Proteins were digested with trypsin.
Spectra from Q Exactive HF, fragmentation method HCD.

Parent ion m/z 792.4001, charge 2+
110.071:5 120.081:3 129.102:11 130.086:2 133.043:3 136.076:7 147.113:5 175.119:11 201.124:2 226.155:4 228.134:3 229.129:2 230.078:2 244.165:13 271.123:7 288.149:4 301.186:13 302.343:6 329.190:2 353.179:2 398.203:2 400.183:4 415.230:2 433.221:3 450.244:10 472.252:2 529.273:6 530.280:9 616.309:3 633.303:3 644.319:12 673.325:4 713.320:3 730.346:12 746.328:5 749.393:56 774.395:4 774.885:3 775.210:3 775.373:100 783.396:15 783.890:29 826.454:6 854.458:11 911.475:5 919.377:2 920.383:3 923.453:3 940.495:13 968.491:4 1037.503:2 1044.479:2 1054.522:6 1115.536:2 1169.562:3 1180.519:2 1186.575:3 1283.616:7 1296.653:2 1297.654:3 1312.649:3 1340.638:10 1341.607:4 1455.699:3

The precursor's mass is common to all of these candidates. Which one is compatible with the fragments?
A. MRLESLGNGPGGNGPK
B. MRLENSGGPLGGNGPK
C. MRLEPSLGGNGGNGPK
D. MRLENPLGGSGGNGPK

D. b and y ions matched in the spectrum: 13 for A, 15 for B, 13 for C and 20 for D.

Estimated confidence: 99%
Interpreted peaks:
  147.113 y1+
  244.165 y2+
  301.186 y3+
  415.230 y4+
  472.252 y5+
  529.273 y6+
  616.309 y7+
  673.325 y8+
  730.346 y9+
  1054.522 y12+
  1296.653 y14+
  288.149 b2+
  530.280 b4+
  644.319 b5+
  854.458 b7+
  911.475 b8+
  968.491 b9+
  1169.562 b12+
  1283.616 b13+
  1340.638 b14+
  129.102 y1-H2O+
  130.086 y1-NH3+
  226.155 y2-H2O+
  398.203 y4-NH3+
  713.320 y9-NH3+
  923.453 y11-NH3+
  271.123 b2-NH3+
  633.303 b13-H2O++
  1312.649 a14+
  783.396 parent-H2O++
  783.890 parent-NH3++
  228.134 internal-LGG
  1297.654 y14+ isotope